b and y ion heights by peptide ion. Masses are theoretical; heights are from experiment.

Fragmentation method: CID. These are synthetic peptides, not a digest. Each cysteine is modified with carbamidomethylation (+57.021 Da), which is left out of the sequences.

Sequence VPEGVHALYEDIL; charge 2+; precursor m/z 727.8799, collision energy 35
1) (245.186,190) y2+
2) (310.164,5) b6++
3) (326.171,61) b3+
4) (360.213,59) y3+
5) (383.193,84) b4+
6) (402.224,36) b8++
7) (482.261,125) b5+
8) (483.756,154) b9++
9) (487.253,11) y8++
10) (489.255,163) y4+
11) (536.787,12) y9++
12) (548.277,286) b10++
13) (565.298,24) y10++
14) (605.791,9999) b11++
15) (619.320,217) b6+
16) (652.319,484) y5+
17) (662.333,6332) b12++
18) (678.346,640) y12++
19) (690.357,288) b7+
20) (765.403,78) y6+
21) (803.441,1169) b8+
22) (836.440,59) y7+
23) (966.504,830) b9+
24) (973.499,207) y8+
25) (1072.567,12) y9+
26) (1095.547,702) b10+
27) (1129.589,98) y10+
28) (1210.574,1621) b11+
29) (1258.631,60) y11+
30) (1323.658,169) b12+
31) (1355.684,13) y12+

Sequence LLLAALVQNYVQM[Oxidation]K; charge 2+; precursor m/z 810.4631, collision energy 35
1) (294.148,1575) y2+
2) (340.259,782) b3+
3) (411.297,865) b4+
4) (422.207,4765) y3+
5) (482.334,2827) b5+
6) (513.258,21) y8++
7) (521.275,4899) y4+
8) (595.418,4606) b6+
9) (605.318,118) y10++
10) (640.837,695) y11++
11) (684.339,3161) y5+
12) (694.486,7245) b7+
13) (697.379,1686) y12++
14) (753.921,167) y13++
15) (798.381,5878) y6+
16) (822.545,1534) b8+
17) (926.440,9999) y7+
18) (936.588,1985) b9+
19) (1025.508,7714) y8+
20) (1099.651,5620) b10+
21) (1138.593,3789) y9+
22) (1198.719,8319) b11+
23) (1209.630,2519) y10+
24) (1280.667,1216) y11+
25) (1326.778,3198) b12+
26) (1393.751,252) y12+
27) (1473.813,1421) b13+
28) (1506.835,10) y13+

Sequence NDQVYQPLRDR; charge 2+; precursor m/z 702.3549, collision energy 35
1) (230.077,66) b2+
2) (290.146,142) y2+
3) (358.136,641) b3+
4) (392.725,85) y6++
5) (446.247,14) y3+
6) (457.204,448) b4+
7) (474.257,220) y7++
8) (523.791,226) y8++
9) (559.331,21) y4+
10) (587.820,9999) y9++
11) (615.299,43) b10++
12) (620.267,140) b5+
13) (645.333,204) y10++
14) (656.384,342) y5+
15) (748.326,95) b6+
16) (784.442,112) y6+
17) (845.379,14) b7+
18) (947.506,136) y7+
19) (958.463,24) b8+
20) (1046.574,34) y8+
21) (1114.564,157) b9+
22) (1174.633,5) y9+
23) (1229.591,1780) b10+

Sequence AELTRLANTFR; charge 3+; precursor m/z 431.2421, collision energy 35
1) (175.119,80) y1+
2) (201.087,9535) b2+
3) (212.121,67) y3++
4) (269.143,386) y4++
5) (286.164,515) b5++
6) (304.661,79) y5++
7) (314.171,1334) b3+
8) (322.187,529) y2+
9) (342.706,840) b6++
10) (361.203,154) y6++
11) (378.224,3901) b7++
12) (415.219,297) b4+
13) (423.235,668) y3+
14) (439.254,1185) y7++
15) (485.769,179) b9++
16) (489.778,7719) y8++
17) (537.278,9999) y4+
18) (559.304,10) b10++
19) (571.320,410) b5+
20) (608.315,638) y5+
21) (610.841,2707) y10++
22) (684.404,234) b6+
23) (721.399,144) y6+
24) (755.441,258) b7+
25) (869.484,41) b8+

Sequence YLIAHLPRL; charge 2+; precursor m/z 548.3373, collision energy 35
1) (277.155,5063) b2+
2) (288.203,223) y2+
3) (318.203,3816) y5++
4) (353.722,3042) y6++
5) (356.213,8) b6++
6) (385.256,6860) y3+
7) (390.239,2317) b3+
8) (404.739,9) b7++
9) (410.264,9999) y7++
10) (461.276,1154) b4+
11) (466.806,2143) y8++
12) (482.790,1877) b8++
13) (498.340,6313) y4+
14) (598.335,2778) b5+
15) (635.399,9477) y5+
16) (706.436,8222) y6+
17) (711.419,3833) b6+
18) (808.472,107) b7+
19) (819.520,4780) y7+
20) (932.604,69) y8+
21) (964.573,66) b8+

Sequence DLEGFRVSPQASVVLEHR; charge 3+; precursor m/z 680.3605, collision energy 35
1) (221.114,26) y3++
2) (229.118,594) b2+
3) (277.656,164) y4++
4) (312.178,2167) y2+
5) (327.190,658) y5++
6) (358.161,359) b3+
7) (359.680,88) b6++
8) (376.724,183) y6++
9) (409.214,8) b7++
10) (415.182,170) b4+
11) (420.240,616) y7++
12) (441.220,2317) y3+
13) (452.730,123) b8++
14) (455.759,532) y8++
15) (501.256,304) b9++
16) (519.788,71) y9++
17) (554.305,5117) y4+
18) (562.251,254) b5+
19) (565.285,1495) b10++
20) (568.315,1595) y10++
21) (600.804,3195) b11++
22) (611.831,436) y11++
23) (644.320,2483) b12++
24) (653.373,9999) y5+
25) (661.365,427) y12++
26) (693.854,716) b13++
27) (718.352,437) b6+
28) (739.415,447) y13++
29) (743.388,1011) b14++
30) (752.441,2232) y6+
31) (799.930,395) b15++
32) (812.950,562) y14++
33) (817.420,870) b7+
34) (839.473,3208) y7+
35) (841.460,4741) y15++
36) (864.452,285) b16++
37) (904.452,3244) b8+
38) (905.982,4123) y16++
39) (910.510,2044) y8+
40) (932.981,1036) b17++
41) (962.524,14) y17++
42) (1001.505,21) b9+
43) (1038.569,177) y9+
44) (1129.564,640) b10+
45) (1135.622,247) y10+
46) (1200.601,588) b11+
47) (1222.654,15) y11+
48) (1287.633,333) b12+
49) (1321.722,14) y12+
50) (1386.701,523) b13+
51) (1485.770,82) b14+
52) (1598.854,5) b15+
53) (1727.896,50) b16+

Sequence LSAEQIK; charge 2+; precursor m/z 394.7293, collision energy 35
1) (147.113,299) y1+
2) (201.123,3215) b2+
3) (260.197,168) y2+
4) (272.160,62) b3+
5) (294.671,182) y5++
6) (338.187,83) y6++
7) (388.255,280) y3+
8) (401.203,31) b4+
9) (517.298,955) y4+
10) (529.262,137) b5+
11) (588.335,9999) y5+
12) (642.346,464) b6+
13) (675.367,3969) y6+

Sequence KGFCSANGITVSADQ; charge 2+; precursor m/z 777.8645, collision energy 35
1) (262.103,859) y2+
2) (333.140,456) y3+
3) (333.192,456) b3+
4) (383.171,297) b7++
5) (420.173,1402) y4+
6) (468.224,460) b9++
7) (493.223,296) b4+
8) (519.241,1565) y5+
9) (568.282,411) b11++
10) (580.255,500) b5+
11) (611.798,696) b12++
12) (620.289,2558) y6+
13) (647.316,3249) b13++
14) (651.292,710) b6+
15) (704.830,9999) b14++
16) (733.373,1136) y7+
17) (790.394,183) y8+
18) (822.356,333) b8+
19) (904.437,809) y9+
20) (935.440,4831) b9+
21) (975.474,489) y10+
22) (1036.488,1229) b10+
23) (1062.506,411) y11+
24) (1135.556,4450) b11+
25) (1222.537,830) y12+
26) (1222.589,830) b12+
27) (1293.626,1487) b13+
28) (1369.605,110) y13+
29) (1408.653,1501) b14+
30) (1426.627,122) y14+

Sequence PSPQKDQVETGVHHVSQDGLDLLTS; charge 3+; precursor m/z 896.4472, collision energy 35
1) (282.145,63) b3+
2) (320.182,142) y3+
3) (391.196,23) b7++
4) (410.203,313) b4+
5) (433.266,236) y4+
6) (440.730,35) b8++
7) (505.251,108) b9++
8) (538.298,513) b5+
9) (548.293,131) y5+
10) (555.775,136) b10++
11) (584.286,131) b11++
12) (642.825,50) y12++
13) (653.325,460) b6+
14) (661.377,157) y6+
15) (702.349,840) b13++
16) (711.355,289) y13++
17) (718.398,538) y7+
18) (760.889,887) y14++
19) (789.400,399) y15++
20) (820.413,2500) b15++
21) (833.425,396) y8+
22) (839.923,718) y16++
23) (863.929,2991) b16++
24) (880.452,503) b8+
25) (927.958,1710) b17++
26) (953.979,240) y18++
27) (961.484,222) y9+
28) (985.472,5814) b18++
29) (1009.495,771) b9+
30) (1018.008,450) y19++
31) (1048.516,840) y10+
32) (1070.525,3856) b20++
33) (1075.522,582) y20++
34) (1110.543,384) b10+
35) (1128.038,8476) b21++
36) (1139.569,293) y21++
37) (1147.584,397) y11+
38) (1167.564,141) b11+
39) (1184.580,9828) b22++
40) (1203.598,203) y22++
41) (1241.122,9999) b23++
42) (1252.125,2144) y23++
43) (1266.632,357) b12+
44) (1284.643,294) y12+
45) (1291.646,284) b24++
46) (1295.641,51) y24++
47) (1403.691,149) b13+
48) (1421.702,157) y13+
49) (1520.770,10) y14+
50) (1639.819,12) b15+
51) (1678.839,15) y16+
52) (1807.882,18) y17+

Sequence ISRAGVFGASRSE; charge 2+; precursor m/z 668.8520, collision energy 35
1) (201.123,101) b2+
2) (235.092,535) y2+
3) (357.224,1996) b3+
4) (366.214,112) b7++
5) (377.180,52) y7++
6) (391.194,495) y3+
7) (428.262,432) b4+
8) (430.243,144) b9++
9) (455.225,179) y9++
10) (473.759,176) b10++
11) (478.226,839) y4+
12) (485.283,776) b5+
13) (549.263,1009) y5+
14) (551.809,9999) b11++
15) (568.794,2401) y11++
16) (584.352,2402) b6+
17) (595.325,3776) b12++
18) (606.284,4270) y6+
19) (612.310,3117) y12++
20) (731.420,2313) b7+
21) (753.353,6274) y7+
22) (788.441,1266) b8+
23) (852.421,1443) y8+
24) (859.478,3098) b9+
25) (909.442,4170) y9+
26) (946.510,1803) b10+
27) (980.480,7187) y10+
28) (1102.612,68) b11+
29) (1136.581,18) y11+
30) (1189.644,236) b12+
31) (1223.613,68) y12+